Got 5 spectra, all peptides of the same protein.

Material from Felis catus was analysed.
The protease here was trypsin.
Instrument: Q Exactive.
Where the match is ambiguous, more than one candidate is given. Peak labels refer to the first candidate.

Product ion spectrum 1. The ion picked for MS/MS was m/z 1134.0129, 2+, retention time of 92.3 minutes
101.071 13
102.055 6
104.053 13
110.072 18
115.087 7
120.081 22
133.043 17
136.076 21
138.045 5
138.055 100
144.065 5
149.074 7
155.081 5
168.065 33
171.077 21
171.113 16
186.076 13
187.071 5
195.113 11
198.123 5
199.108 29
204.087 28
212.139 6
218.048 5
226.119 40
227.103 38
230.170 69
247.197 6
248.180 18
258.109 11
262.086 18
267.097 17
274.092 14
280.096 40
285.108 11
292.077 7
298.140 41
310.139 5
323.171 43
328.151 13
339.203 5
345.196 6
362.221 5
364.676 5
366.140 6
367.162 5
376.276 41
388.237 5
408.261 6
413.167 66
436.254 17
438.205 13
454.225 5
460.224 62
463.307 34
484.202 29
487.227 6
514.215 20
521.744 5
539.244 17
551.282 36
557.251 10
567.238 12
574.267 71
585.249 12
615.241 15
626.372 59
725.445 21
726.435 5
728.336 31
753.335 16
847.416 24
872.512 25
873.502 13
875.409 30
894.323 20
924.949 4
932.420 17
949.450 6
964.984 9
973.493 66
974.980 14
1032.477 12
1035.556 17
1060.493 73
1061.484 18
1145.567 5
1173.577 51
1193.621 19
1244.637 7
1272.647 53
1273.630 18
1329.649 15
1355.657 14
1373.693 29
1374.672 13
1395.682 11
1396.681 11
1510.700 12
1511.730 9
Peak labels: 280.096 y2 +C[+57.0215]T | 894.323 y8 | 345.196 b1 +[+229.1629]-D | 460.224 b2 +D | 574.267 b3 +N | 728.336 b5 +PG | 875.409 b6 +F | 932.420 b7 +G | 1060.493 b8 +Q | 1173.577 b9 +L | 1272.647 b10 +V | 1373.693 b11 +T | 102.055 y1-H2O | 262.086 y2-H2O | 557.251 b3-NH3 | 1355.657 b11-H2O | 847.416 a6 | 258.109 internal-ADA | 298.140 internal-PEA | 310.139 internal-TPE-H2O | 328.151 internal-TPE | 413.167 internal-PEAD | 484.202 internal-PEADA | 487.227 internal-PGFGQ | 615.241 internal-PEADAM | 101.071 imm. Q | 104.053 imm. M | 120.081 imm. F | 133.043 imm. C(cam) | 230.170 tag ion
Possible identities:
* [+229.1629]-DDNPGFGQLVTPEADAMC[+57.0215]T - 99%

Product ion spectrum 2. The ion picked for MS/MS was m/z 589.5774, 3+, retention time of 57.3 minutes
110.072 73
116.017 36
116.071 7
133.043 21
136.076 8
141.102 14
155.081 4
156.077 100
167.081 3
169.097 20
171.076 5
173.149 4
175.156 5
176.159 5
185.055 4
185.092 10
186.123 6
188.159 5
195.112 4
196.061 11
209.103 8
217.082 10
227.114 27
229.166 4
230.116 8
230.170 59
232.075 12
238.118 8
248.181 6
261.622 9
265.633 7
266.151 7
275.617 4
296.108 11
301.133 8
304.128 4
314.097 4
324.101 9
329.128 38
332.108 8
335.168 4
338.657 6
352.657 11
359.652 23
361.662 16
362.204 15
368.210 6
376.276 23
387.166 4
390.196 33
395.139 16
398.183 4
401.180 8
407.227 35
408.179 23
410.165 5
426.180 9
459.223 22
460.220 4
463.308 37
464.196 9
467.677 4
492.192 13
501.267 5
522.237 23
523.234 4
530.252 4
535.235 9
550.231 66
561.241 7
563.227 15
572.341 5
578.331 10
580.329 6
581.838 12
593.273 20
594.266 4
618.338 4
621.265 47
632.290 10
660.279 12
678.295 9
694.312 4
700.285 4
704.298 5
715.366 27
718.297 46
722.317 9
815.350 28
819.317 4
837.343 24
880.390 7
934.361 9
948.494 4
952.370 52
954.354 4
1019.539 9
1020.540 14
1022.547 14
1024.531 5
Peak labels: 156.077 y1 +H | 227.114 y2 +A | 718.297 y6 | 359.652 y6++ | 815.350 y7 +P | 408.179 y7++ | 550.231 b2 +[+229.1629]-C[+57.0215]C[+57.0215] | 621.265 b3 +A | 722.317 b4 +T | 837.343 b5 +D | 952.370 b6 +D | 209.103 y2-H2O | 934.361 b6-H2O | 362.204 a1 | 522.237 a2 | 593.273 a3 | 141.102 internal-PA-CO | 169.097 internal-PA | 195.112 internal-PP | 217.082 internal-TD | 232.075 internal-C[+57.0215]A | 266.151 internal-PPA | 296.108 internal-C[+57.0215]Y-CO | 314.097 internal-TDD-H2O | 324.101 internal-C[+57.0215]Y | 329.128 internal-PAC[+57.0215] | 332.108 internal-TDD | 395.139 internal-AC[+57.0215]Y | 426.180 internal-PPAC[+57.0215] | 492.192 internal-PAC[+57.0215]Y | 563.227 internal-PAC[+57.0215]YA | 660.279 internal-PPAC[+57.0215]YA | 110.072 imm. H | 133.043 imm. C(cam) | 136.076 imm. Y | 230.170 tag ion
Possible identities:
* [+229.1629]-C[+57.0215]C[+57.0215]ATDDPPAC[+57.0215]YAH - 99%

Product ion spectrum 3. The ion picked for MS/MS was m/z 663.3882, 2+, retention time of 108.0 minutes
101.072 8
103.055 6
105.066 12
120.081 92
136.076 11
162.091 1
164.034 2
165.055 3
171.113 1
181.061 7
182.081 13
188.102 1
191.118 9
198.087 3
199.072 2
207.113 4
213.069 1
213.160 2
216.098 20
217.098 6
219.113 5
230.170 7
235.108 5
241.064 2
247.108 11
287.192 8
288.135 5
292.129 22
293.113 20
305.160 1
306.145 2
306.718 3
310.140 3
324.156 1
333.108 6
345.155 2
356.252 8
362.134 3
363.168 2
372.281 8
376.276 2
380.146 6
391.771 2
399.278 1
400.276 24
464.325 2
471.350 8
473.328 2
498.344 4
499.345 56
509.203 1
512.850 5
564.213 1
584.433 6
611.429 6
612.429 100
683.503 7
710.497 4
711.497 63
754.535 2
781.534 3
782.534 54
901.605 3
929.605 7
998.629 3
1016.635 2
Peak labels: 182.081 y1 +Y | 310.140 y2 +Q | 287.192 b1 +[+229.1629]-G | 400.276 b2 +L | 499.345 b3 +V | 612.429 b4 +L | 711.497 b5 +V | 782.534 b6 +A | 929.605 b7 +F | 1016.635 b8 +S | 292.129 y2-H2O | 293.113 y2-NH3 | 380.146 y3-NH3 | 998.629 b8-H2O | 372.281 a2 | 471.350 a3 | 584.433 a4 | 683.503 a5 | 754.535 a6 | 901.605 a7 | 171.113 internal-VA | 188.102 internal-SQ-CO | 191.118 internal-AF-CO | 198.087 internal-SQ-H2O | 207.113 internal-FS-CO | 213.160 internal-LV | 216.098 internal-SQ | 217.098 internal-FS-H2O | 219.113 internal-AF | 235.108 internal-FS | 288.135 internal-AFS-H2O | 306.145 internal-AFS | 345.155 internal-FSQ-H2O | 363.168 internal-FSQ | 101.072 imm. Q | 120.081 imm. F | 136.076 imm. Y | 230.170 tag ion
Possible identities:
* [+229.1629]-GLVLVAFSQY - 99%

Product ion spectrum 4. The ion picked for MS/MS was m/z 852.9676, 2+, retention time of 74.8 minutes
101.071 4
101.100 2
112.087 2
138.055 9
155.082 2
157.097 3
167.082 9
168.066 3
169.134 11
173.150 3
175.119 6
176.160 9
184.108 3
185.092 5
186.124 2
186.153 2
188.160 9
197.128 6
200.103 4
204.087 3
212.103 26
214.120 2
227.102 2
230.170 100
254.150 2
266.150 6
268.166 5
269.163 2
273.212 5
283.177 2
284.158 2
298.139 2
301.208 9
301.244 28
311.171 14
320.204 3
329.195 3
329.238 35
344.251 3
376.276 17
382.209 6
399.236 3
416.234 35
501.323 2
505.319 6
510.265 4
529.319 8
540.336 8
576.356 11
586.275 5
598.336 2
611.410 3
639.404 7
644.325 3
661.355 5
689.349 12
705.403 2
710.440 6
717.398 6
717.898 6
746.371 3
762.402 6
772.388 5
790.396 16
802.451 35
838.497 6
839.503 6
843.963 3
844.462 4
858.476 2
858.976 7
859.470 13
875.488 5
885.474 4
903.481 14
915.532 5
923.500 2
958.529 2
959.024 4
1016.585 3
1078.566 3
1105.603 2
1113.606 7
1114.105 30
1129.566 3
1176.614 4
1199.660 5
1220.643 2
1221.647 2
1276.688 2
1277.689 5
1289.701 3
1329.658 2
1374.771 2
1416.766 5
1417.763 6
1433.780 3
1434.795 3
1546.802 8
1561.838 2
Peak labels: 376.276 y1 +K[+229.1629] | 505.319 y2 +E | 576.356 y3 +A | 705.403 y4 +E | 802.451 y5 +P | 915.532 y6 +L | 1016.585 y7 +T | 1176.614 y8 +C[+57.0215] | 1289.701 y9 +L | 301.208 b1 +[+229.1629]-A | 416.234 b2 +D | 529.319 b3 +L | 689.349 b4 +C[+57.0215] | 790.396 b5 +T | 903.481 b6 +L | 1329.658 b10 | 772.388 b5-H2O | 885.474 b6-H2O | 273.212 a1 | 501.323 a3 | 661.355 a4 | 762.402 a5 | 875.488 a6 | 843.963 precursor-H2O++ | 298.139 internal-PEA | 230.170 tag ion | 844.462 precursor-H2O++ iso1
Possible identities:
* [+229.1629]-ADLC[+57.0215]TLPEAEK[+229.1629] - 99%

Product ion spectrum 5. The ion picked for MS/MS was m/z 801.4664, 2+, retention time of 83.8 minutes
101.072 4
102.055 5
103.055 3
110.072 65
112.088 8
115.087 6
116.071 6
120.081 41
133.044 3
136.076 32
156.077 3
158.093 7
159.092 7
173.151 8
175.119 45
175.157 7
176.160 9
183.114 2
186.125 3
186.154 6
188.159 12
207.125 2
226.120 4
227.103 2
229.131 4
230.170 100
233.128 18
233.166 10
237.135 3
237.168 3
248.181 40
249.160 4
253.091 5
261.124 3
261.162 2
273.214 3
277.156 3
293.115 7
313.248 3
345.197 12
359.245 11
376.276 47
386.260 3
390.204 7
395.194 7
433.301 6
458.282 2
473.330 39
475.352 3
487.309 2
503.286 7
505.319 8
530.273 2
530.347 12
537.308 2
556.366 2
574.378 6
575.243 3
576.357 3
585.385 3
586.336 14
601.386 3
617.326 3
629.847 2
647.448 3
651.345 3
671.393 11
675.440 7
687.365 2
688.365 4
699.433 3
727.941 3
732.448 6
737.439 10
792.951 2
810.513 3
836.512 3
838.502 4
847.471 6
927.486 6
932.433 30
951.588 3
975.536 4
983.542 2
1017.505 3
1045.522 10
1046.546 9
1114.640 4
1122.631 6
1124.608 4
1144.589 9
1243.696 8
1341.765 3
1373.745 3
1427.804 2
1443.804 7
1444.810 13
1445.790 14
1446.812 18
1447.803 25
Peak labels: 175.119 y1 +R | 359.245 y3 +IA | 651.345 y5 +YE | 927.486 y7 +YL | 1341.765 y9 +GK[+229.1629] | 671.393 y9++ | 727.941 y10++ +L | 261.162 b2 +FL | 675.440 b4 +GK[+229.1629] | 838.502 b5 +Y | 951.588 b6 +L | 1114.640 b7 +Y | 1243.696 b8 +E | 1427.804 b10 +IA | 158.093 y1-NH3 | 229.131 y2-NH3 | 233.166 a2 | 647.448 a4 | 810.513 a5 | 792.951 precursor-NH3++ | 102.055 imm. E | 112.088 imm. R-NH3 | 120.081 imm. F | 136.076 imm. Y | 230.170 tag ion
Possible identities:
* FLGK[+229.1629]YLYEIAR - 99%

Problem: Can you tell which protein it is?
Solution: Albumin (ALB, P49064).

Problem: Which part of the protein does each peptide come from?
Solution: GLVLVAFSQY (45-54), DDNPGFGQLVTPEADAMCT (131-149), FLGKYLYEIAR (158-168), CCATDDPPACYAH (384-396), ADLCTLPEAEK (535-545).

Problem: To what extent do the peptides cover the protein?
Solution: 11%, that is 64 of 608 residues.